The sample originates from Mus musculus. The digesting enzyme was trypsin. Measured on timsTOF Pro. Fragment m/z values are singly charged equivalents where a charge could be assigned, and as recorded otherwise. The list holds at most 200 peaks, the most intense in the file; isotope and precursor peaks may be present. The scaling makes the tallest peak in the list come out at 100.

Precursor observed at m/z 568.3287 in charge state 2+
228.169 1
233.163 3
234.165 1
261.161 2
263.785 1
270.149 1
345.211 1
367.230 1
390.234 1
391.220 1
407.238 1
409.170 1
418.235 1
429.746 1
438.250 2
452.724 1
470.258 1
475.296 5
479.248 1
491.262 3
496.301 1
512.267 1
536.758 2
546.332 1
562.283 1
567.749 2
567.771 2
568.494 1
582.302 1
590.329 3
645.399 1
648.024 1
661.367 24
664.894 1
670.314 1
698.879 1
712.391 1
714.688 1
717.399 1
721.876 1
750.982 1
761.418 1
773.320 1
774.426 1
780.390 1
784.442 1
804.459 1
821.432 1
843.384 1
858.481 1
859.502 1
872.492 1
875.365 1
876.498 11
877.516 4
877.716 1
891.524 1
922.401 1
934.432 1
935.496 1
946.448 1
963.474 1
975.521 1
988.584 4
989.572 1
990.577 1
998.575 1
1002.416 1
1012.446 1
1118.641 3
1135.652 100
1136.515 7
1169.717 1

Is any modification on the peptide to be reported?
Yes, report hydroxyisobutyrylation on K3.

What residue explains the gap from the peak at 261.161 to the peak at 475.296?
Observed difference: 214.135. Matching residue: lysine (K) with hydroxyisobutyrylation. Residue mass: 214.132.

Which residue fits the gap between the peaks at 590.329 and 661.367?
That is a gap of 71.038, so it matches alanine (A) (residue mass 71.037).

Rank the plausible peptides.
{"FIK[hydroxyisobutyryl]AVTGWK": "90%"}

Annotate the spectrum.
ion	m/z
a2	233.16
a2 M+1	234.17
b2	261.16
y7-NH3^2	429.75
y7^2	438.25
b3	475.30
y4	491.26
b4	546.33
y5	590.33
b5	645.40
y6	661.37
y7-NH3	858.48
y8	988.58
prec	1135.65

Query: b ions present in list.
b2, b3, b4 and b5.